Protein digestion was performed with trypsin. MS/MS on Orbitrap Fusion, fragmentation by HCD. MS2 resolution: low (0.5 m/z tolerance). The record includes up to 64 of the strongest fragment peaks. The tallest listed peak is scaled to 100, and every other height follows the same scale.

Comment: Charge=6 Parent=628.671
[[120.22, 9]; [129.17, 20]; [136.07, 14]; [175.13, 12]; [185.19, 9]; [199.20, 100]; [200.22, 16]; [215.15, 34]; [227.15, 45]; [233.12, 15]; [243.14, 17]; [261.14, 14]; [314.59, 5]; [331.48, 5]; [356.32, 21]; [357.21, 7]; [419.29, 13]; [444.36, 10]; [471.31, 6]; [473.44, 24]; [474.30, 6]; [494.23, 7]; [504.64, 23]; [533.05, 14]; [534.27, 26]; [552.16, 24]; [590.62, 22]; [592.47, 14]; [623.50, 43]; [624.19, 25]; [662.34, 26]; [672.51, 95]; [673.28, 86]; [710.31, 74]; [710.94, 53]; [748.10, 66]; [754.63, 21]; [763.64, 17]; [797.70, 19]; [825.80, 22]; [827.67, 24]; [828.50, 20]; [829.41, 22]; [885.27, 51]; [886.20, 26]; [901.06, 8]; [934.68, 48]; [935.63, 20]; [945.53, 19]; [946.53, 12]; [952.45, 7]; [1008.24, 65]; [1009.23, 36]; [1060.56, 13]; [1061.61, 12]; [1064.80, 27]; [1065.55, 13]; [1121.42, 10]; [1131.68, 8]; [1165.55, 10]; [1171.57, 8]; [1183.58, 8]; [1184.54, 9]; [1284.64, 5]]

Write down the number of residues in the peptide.
Residues: 33.

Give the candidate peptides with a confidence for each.
1. LLELLGHYQESGSVIIFVDKQEHADGLLKDLMR - secure, 99%

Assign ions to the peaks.
  199.20 a2
  672.51 y17^3
  710.31 y18^3
  748.10 y19^3 or b20^3
  1008.24 y17^2
  885.27 y15^2
  934.68 y16^2
  227.15 b2
  623.50 y16^3
  1064.80 y18^2
  662.34 y5
  534.27 y4
  827.67 y14^2
  473.44 y8^2
  356.32 b3
  945.53 y8
  763.64 y13^2 or b14^2
  136.07 Y immonium
  1060.56 y9
  419.29 y3
  946.53 y8 isotope
  175.13 y1
  1121.42 y19^2 or b20^2
  120.22 F immonium
  1131.68 y10
  901.06 y24^3
  357.21 b3 isotope
  331.48 y5^2

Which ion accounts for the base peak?
The ion at m/z 199.20 is a2, corresponding to the first 2 residues (LL), charge 1+, minus CO.